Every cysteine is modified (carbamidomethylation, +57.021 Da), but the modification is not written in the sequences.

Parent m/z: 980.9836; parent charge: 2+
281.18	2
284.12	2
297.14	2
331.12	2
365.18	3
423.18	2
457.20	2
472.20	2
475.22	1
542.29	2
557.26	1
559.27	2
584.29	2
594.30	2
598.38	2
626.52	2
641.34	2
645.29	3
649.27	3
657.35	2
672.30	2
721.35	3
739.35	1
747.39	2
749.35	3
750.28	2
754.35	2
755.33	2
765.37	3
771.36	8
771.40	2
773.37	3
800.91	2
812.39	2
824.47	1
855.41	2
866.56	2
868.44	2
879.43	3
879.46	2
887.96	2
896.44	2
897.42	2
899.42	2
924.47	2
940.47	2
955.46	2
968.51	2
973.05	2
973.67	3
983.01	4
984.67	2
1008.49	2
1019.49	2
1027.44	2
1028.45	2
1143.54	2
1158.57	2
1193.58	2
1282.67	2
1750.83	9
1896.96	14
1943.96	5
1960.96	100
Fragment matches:
365.18	y3
657.35	y6-CH4SO
672.30	b6
721.35	y6
754.35	b7-NH3
771.36	b7
899.42	b8
1028.45	b9
1750.83	y15
Hits:
1) PISENMVQEIVQEVM(ox)AK: 90%
Precursor error: -6.1 ppm
Intensity explained: 13%

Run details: Proteolysis: trypsin.